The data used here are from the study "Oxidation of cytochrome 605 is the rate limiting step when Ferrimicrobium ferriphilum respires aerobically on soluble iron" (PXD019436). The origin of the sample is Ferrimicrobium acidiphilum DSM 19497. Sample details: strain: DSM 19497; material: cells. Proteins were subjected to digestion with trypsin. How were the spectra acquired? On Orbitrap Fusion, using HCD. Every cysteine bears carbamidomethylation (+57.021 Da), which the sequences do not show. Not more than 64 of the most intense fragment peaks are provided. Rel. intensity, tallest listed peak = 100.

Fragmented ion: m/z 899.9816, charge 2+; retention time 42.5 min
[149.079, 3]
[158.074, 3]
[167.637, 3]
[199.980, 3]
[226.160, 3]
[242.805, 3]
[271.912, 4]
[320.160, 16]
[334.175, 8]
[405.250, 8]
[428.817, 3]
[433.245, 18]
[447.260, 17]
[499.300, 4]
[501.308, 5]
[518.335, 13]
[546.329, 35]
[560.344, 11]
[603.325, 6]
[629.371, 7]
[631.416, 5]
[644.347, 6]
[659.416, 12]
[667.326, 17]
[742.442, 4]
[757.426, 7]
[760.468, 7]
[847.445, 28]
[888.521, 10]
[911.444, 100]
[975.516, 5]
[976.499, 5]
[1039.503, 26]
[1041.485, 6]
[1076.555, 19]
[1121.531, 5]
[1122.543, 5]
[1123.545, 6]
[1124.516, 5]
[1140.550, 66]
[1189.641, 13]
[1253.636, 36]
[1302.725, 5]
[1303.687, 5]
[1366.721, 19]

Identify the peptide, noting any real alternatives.
VGYLLITQPFPTM(+15.99)FR
Match probability: 0.99
Lower-ranked matches: n/a

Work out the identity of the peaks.
911.444	y7
1140.550	y9
1253.636	y10
546.329	b5
847.445	y7-CH4SO
1039.503	y8
1366.721	y11
1076.555	y9-CH4SO
433.245	b4
447.260	internal GYLL
667.326	y5
320.160	b3
1189.641	y10-CH4SO
518.335	a5
659.416	b6
888.521	b8
334.175	internal GYL
405.250	a4
760.468	b7
1123.545	y9-H2O iso1
603.325	y5-CH4SO
631.416	a6
1122.543	y9-H2O
1302.725	y11-CH4SO

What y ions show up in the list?
y5, y7, y8, y9, y10 and y11.

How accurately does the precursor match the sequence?
The calculated value is m/z 899.9817, and the resulting error is -0.1 ppm.

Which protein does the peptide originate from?
acetate--CoA ligase (acsA1, A0A0D8FU52), residues 472 to 486.

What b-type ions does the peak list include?
b3, b4, b5, b6, b7 and b8.